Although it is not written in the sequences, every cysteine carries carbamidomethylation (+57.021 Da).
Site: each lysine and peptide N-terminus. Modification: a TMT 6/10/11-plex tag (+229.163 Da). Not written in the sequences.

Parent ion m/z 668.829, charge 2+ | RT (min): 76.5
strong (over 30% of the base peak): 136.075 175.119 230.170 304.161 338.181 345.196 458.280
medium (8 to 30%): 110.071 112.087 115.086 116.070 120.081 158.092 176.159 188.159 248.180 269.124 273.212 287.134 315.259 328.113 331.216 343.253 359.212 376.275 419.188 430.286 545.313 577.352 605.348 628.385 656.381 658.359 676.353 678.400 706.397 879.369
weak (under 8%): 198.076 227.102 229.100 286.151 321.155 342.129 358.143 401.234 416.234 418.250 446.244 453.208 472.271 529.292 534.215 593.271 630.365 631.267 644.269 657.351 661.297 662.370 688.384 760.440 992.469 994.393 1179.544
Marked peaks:
304.161 y2
230.170 intact tag
175.119 y1
458.280 b2
345.196 b1
120.081 Imm-F
605.348 b3
158.092 y1-NH3
430.286 a2
419.188 y3
577.352 a3
287.134 y2-NH3
112.087 Imm-R-NH3
706.397 b4
328.113 internal-PN(+0.98)D
678.400 a4
992.469 y8
631.267 y5
286.151 y2-H2O
688.384 b4-H2O
534.215 y4
Best candidate: DIFTPN(+0.98)DER 0.90
PTMs: deamidation on N6
Chemical formula: C55[13C]4H90N13[15N]O21
From protein: Exocyst complex component 1 (EXOC1, Q9NV70)
Protein's organism: Homo sapiens
Observed mass: 1335.643 Da

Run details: Sample organism: Homo sapiens. Proteolysis: trypsin. Spectrometer: Q Exactive.